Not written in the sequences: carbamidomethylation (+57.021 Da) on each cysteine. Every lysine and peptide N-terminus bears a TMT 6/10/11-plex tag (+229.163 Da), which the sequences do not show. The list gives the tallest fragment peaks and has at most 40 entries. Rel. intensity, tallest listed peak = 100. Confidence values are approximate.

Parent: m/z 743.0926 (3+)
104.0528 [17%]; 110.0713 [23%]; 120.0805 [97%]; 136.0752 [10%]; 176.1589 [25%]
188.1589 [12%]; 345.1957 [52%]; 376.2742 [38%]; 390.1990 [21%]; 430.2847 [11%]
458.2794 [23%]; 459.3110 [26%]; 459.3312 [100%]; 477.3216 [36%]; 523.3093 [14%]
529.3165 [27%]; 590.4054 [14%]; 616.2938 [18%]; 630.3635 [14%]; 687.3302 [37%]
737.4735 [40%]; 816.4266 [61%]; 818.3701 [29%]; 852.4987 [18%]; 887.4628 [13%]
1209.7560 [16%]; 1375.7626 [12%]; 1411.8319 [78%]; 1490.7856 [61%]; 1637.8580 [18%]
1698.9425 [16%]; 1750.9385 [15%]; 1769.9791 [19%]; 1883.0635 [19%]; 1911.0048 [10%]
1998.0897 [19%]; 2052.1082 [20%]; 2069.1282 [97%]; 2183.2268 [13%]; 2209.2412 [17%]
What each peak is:
y1	376.2742
y2	477.3216
y3	590.4054
y4	737.4735
y5	852.4987
y6	1209.7560
y8	1411.8319
y11	1698.9425
y12	1769.9791
y13	1883.0635
b1	345.1957
b2	458.2794
b3	529.3165
b4	630.3635
b6	816.4266
b7	887.4628
b9	1375.7626
b10	1490.7856
b11	1637.8580
b12	1750.9385
y2-H2O	459.3110
a2	430.2847
imm M	104.0528
imm F	120.0805
Call: DLATADAMKDFITK (secure)
Modified residues: only the fixed ones | Mass error: +1.0 ppm | Matched intensity: 61% | Cleavages seen: 12 of 13 | Protein: Protein disulfide-isomerase (NEMVEDRAFT_v1g118540, A7SHH5) | Protein positions: 136-149 | Organism: Nematostella vectensis | Residues the ladder does not order: A5-D6

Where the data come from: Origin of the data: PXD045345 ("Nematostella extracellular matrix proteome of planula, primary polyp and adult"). The sample originates from Nematostella vectensis. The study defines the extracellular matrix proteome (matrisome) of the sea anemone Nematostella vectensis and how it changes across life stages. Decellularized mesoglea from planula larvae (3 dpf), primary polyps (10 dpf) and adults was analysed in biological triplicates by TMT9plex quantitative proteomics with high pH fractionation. Recorded for this sample: material: decellularized mesoglea (extracellular matrix). Cleaved with trypsin. Analysis was carried out on Q Exactive.